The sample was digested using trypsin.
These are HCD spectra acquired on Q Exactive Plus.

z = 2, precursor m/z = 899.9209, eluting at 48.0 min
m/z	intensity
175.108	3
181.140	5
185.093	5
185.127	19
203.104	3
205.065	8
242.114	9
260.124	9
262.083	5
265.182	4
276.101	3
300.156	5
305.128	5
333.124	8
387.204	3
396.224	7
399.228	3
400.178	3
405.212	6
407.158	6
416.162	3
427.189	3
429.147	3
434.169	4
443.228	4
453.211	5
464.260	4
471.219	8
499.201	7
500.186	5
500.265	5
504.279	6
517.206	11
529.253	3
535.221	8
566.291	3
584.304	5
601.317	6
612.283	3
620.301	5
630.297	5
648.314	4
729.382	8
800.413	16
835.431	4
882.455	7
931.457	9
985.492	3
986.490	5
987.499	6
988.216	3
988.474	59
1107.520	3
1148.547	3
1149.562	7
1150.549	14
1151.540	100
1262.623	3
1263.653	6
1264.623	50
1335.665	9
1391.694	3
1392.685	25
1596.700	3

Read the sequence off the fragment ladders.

The precursor at m/z 899.9209, charge 2+, has a neutral mass of 1797.827 Da.

y series read C-terminus first; origin at water plus a proton (19.018):
y1 185.127: +166.109 = R(+10.01)
y2 300.156: +115.029 = D
y3 399.228: +99.072 = V
y4 500.265: +101.037 = T
y5 601.317: +101.052 = T
y6 729.382: +128.065 = Q
y7 800.413: +71.031 = A
y8 931.457: +131.044 = M
y9 988.474: +57.017 = G
y10 1151.540: +163.066 = Y
y11 1264.623: +113.083 = L/I
y12 1335.665: +71.042 = A
y13 1392.685: +57.020 = G
From the last y ion up to MH+: 406.15 = residues left unassigned

Series: b; read from: N-terminus; start: a proton (1.007):
b2 203.104: +202.097 = possibly A + M, or C + V, or T + T
b3 260.124: +57.020 = G
b4 407.158: +147.034 = M(+15.99)
b(n) 535.221: +128.063 = possibly Q, or A + G
b(n) 648.314: +113.093 = L/I

Combined: <202.097>GM(+15.99)GALYGMAQTTVDR(+10.01). These steps give only the mass of each gap. L = Leu or Ile.

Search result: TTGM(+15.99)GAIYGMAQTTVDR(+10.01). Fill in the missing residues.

- TT: calculated 202.095, observed 202.097
Calculated mass 1797.826 Da; observed 1797.827 Da.

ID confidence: very high
Peak identities:
- 1151.540: y10+
- 988.474: y9+
- 1264.623: y11+
- 1392.685: y13+
- 185.127: y1+
- 800.413: y7+
- 517.206: b6-H2O+
- 931.457: y8+
- 1335.665: y12+
- 260.124: b3+
- 242.114: b3-H2O+
- 471.219: b6-CH4SO+
- 535.221: b6+
- 205.065: internal GM(+15.99)
- 333.124: internal GM(+15.99)GA
- 729.382: y6+
- 601.317: y5+
- 405.212: internal GAIY
- 407.158: b4+
- 185.093: b2-H2O+
- 630.297: b7-H2O+
- 500.265: y4+
- 584.304: b7-CH4SO+
- 300.156: y2+
- 648.314: b7+
- 276.101: internal M(+15.99)GA
- 203.104: b2+
- 175.108: a2+
- 1596.700: b16-H2O+
- 399.228: y3+